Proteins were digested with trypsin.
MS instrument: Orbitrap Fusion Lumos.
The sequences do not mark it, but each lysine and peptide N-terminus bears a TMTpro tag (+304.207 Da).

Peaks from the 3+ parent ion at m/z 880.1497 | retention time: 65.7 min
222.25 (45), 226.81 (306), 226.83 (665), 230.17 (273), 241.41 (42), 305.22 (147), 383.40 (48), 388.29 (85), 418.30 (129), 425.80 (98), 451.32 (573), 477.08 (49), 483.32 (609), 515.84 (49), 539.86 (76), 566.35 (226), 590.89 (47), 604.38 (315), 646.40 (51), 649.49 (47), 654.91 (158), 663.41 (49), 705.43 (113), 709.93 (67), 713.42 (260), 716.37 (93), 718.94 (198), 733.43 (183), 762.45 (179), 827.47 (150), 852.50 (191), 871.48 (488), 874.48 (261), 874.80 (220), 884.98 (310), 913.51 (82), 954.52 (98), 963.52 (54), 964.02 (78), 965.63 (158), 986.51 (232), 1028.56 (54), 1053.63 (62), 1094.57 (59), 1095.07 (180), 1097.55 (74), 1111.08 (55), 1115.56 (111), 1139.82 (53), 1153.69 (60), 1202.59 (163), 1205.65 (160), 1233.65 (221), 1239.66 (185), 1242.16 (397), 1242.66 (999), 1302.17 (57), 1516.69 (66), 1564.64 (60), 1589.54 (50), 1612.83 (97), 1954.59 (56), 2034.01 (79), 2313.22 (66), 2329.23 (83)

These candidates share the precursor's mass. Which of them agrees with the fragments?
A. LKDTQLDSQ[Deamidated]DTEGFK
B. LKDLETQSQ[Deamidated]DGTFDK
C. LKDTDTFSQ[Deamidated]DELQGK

LKDLETQSQ[Deamidated]DGTFDK, choice B. Compare the matched b and y ions: 7 for A, 19 for B and 7 for C.

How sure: 0.99
Peak identities: 451.32 [y1], 566.35 [y2], 713.42 [y3], 871.48 [y5], 986.51 [y6], 1115.56 [y7], 1202.59 [y8], 1111.08 [y14^2], 418.30 [b1], 425.80 [b2^2], 965.63 [b3], 483.32 [b3^2], 539.86 [b4^2], 604.38 [b5^2], 654.91 [b6^2], 718.94 [b7^2], 762.45 [b8^2], 963.52 [b12^2], 1094.57 [b14^2], 1097.55 [y7-H2O], 646.40 [b6-NH3^2], 709.93 [b7-H2O^2], 954.52 [b12-H2O^2], 1028.56 [b13-NH3^2], 874.48 [prec-NH3^3], 305.22 [cleaved tag], 964.02 [b12^2 iso1]